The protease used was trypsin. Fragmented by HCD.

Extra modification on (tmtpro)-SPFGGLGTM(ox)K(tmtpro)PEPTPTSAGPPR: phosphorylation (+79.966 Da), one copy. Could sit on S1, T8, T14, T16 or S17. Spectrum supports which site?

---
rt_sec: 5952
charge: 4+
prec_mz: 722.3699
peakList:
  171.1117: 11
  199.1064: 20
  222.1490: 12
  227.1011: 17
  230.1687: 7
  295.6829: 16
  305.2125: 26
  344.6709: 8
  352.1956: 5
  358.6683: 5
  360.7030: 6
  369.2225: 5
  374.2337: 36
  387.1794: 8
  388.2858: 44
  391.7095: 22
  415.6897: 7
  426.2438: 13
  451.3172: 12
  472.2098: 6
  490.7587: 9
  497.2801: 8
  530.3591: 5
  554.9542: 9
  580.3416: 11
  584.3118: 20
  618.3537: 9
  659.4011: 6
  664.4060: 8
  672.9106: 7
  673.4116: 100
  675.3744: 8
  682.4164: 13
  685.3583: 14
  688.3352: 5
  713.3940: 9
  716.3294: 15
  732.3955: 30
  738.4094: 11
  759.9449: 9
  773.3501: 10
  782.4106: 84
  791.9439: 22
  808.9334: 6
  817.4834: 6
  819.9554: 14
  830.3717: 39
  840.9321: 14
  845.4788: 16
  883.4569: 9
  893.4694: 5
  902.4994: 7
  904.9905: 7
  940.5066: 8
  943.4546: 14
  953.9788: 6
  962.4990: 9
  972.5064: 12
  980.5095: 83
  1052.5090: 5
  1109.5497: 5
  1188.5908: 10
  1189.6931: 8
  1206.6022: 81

b3 at 716.3294, b5 at 830.3717 and b6 at 943.4546: consistent with S1, not with T8. b5 at 830.3717, y10 at 980.5095 and y12 at 1206.6022 can be explained by S1 but not by T14. Ion evidence (y8 at 782.4106, y10 at 980.5095 and y12 at 1206.6022) fits S1, not T16. The modification is located at S1, i.e. (tmtpro)-S(ph)PFGGLGTM(ox)K(tmtpro)PEPTPTSAGPPR.

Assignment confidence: confident, 99%
Annotation: 369.2225 -> y3; 426.2438 -> y4; 497.2801 -> y5; 584.3118 -> y6; 685.3583 -> y7; 782.4106 -> y8; 391.7095 -> y8^2; 883.4569 -> y9; 980.5095 -> y10; 490.7587 -> y10^2; 1109.5497 -> y11; 1206.6022 -> y12; 819.9554 -> y13^2; 893.4694 -> y14^2; 972.5064 -> y16^2; 472.2098 -> b1; 716.3294 -> b3; 773.3501 -> b4; 830.3717 -> b5; 943.4546 -> b6; 840.9321 -> b10^2; 953.9788 -> b12^2; 352.1956 -> y3-NH3; 962.4990 -> y10-H2O; 1188.5908 -> y12-H2O; 940.5066 -> y16-CH4SO^2; 618.3537 -> b3-H3PO4; 675.3744 -> b4-H3PO4; 732.3955 -> b5-H3PO4; 845.4788 -> b6-H3PO4; 902.4994 -> b7-H3PO4; 791.9439 -> b10-H3PO4^2; 904.9905 -> b12-H3PO4^2; 688.3352 -> a3; 171.1117 -> int(GL); 199.1064 -> int(PT); 227.1011 -> int(PE); 530.3591 -> int(K(tmtpro)P); 580.3416 -> int(M(ox)K(tmtpro)); 659.4011 -> int(K(tmtpro)PE); 738.4094 -> int(GTM(ox)K(tmtpro)); 305.2125 -> tag ion